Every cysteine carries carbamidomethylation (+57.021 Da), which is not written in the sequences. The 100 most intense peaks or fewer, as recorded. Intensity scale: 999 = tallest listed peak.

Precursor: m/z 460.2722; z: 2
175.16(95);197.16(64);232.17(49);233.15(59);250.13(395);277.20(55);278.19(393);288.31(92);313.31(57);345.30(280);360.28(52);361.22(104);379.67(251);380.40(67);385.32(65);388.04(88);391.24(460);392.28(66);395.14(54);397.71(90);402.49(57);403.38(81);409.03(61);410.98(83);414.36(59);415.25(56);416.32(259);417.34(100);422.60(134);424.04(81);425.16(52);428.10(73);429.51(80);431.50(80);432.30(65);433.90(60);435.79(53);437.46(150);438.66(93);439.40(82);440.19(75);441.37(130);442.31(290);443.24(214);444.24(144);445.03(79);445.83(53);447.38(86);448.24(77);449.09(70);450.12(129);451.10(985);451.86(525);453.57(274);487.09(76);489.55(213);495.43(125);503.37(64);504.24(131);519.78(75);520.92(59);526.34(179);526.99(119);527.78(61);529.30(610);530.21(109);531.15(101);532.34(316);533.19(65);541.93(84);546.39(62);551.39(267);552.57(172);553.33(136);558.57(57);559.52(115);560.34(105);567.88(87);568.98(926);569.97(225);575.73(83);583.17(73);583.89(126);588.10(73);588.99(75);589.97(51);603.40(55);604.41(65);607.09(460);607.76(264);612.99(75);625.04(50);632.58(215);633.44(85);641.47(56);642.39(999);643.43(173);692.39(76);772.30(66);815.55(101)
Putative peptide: NYLLQIR
How sure: confident
Modifications: none | Explained intensity: 34% | Bonds covered: 6 of 6 | Order not shown by the fragments: none
Annotation: y1 = 175.16, y2 = 288.31, y3 = 416.32, y4 = 529.30, y5 = 642.39, y6^2 = 403.38, b2 = 278.19, b3 = 391.24, b4 = 504.24, b5 = 632.58, a2 = 250.13, precursor-H2O^2 = 451.10, b3 isotope = 392.28, y3 isotope = 417.34, y4 isotope = 530.21, b5 isotope = 633.44, y5 isotope = 643.43

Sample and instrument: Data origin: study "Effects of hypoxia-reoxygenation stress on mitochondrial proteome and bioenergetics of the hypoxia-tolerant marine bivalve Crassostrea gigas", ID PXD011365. The sample analysed here came from Magallana gigas. Recorded for this sample: material: gill mitochondria; extract: phosphoprotein-enriched mitochondrial proteins. Protein digestion was performed with trypsin. Low-resolution MS/MS; allow 0.5 m/z on fragment masses.